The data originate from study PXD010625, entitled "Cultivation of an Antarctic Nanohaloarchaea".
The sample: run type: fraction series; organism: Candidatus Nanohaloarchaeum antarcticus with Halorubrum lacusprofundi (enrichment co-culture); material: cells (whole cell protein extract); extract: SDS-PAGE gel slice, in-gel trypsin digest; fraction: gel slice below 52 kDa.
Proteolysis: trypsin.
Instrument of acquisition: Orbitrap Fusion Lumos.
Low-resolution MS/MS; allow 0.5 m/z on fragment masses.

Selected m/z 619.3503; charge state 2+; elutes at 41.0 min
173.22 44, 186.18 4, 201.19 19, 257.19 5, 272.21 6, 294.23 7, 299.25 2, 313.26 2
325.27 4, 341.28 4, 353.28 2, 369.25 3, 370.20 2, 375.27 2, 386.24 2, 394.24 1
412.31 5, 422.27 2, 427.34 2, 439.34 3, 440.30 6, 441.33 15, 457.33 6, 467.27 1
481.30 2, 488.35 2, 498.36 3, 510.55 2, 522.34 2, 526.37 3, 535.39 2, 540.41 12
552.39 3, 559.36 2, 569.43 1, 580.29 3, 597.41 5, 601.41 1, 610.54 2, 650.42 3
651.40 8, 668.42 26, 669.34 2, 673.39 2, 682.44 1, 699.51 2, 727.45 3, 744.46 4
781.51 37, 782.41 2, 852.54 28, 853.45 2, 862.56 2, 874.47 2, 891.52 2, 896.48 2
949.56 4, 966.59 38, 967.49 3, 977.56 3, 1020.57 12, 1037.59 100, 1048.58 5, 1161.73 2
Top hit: SIANAIQVFFK (prob. 99%)
Modified residues: none
Theoretical neutral mass: 1236.6867 Da
Share of listed intensity explained: 80%
Backbone bonds with an ion: 8 of 10
Residues whose order the peaks leave open: S1-I2, F10-K11
Peak annotations: y2 294.23; y3 441.33; y4 540.41; y5 668.42; y6 781.51; y7 852.54; y8 966.59; y9 1037.59; b2 201.19; b3 272.21; b4 386.24; b5 457.33; y5-H2O 650.42; y5-NH3 651.40; y8-NH3 949.56; y9-NH3 1020.57; b4-NH3 369.25; b5-H2O 439.34; b5-NH3 440.30; b6-H2O 552.39; a2 173.22; y5 isotope 669.34; y6 isotope 782.41; y7 isotope 853.45; y8 isotope 967.49